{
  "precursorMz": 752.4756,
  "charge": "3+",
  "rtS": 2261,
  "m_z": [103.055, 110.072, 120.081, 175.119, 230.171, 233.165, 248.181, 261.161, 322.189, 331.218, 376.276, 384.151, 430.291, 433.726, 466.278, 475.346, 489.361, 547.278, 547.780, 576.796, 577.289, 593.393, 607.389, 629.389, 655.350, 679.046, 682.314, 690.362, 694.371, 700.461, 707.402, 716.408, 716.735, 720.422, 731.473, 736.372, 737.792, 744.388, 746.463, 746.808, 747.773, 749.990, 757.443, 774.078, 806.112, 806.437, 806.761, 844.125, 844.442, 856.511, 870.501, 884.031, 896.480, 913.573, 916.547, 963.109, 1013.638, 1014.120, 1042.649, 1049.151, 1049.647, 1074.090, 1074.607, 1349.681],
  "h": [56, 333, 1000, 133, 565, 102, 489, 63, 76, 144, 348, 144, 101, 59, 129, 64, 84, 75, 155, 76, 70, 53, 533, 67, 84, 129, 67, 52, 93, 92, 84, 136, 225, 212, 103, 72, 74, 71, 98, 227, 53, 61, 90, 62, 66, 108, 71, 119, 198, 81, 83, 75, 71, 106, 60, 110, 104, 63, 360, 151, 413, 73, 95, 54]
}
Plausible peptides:
1) (tmt)-TVGAAQVK(tmt)PTLNQLK(tmt) - high, 99%
Monoisotopic mass: 2254.3981 Da
Intensity explained: 34%
Backbone bonds with an ion: 9 of 14
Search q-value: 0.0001
Observed mass: 2254.405 Da
Stretches of unproven order: G3-A5, P9-L11, N12-Q13
Explained peaks:
- 376.276: y1+
- 489.361: y2+
- 731.473: y4+
- 1042.649: y7+
- 700.461: y8++
- 749.990: y9++
- 913.573: y13++
- 963.109: y14++
- 331.218: b1+
- 430.291: b2+
- 629.389: b5+
- 757.443: b6+
- 856.511: b7+
- 607.389: b8++
- 884.031: b13++
- 746.463: parent-H2O+++
- 746.808: parent-NH3+++
- 230.171: whole tag

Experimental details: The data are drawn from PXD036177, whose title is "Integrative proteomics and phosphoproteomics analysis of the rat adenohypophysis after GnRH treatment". The sample was prepared from Rattus norvegicus. Conditions of this sample: material: adenohypophysis; multiplexed conditions: negative control and GnRH (gonadorelin) treated. Digestion enzyme: trypsin. These are HCD spectra acquired on Q Exactive HF.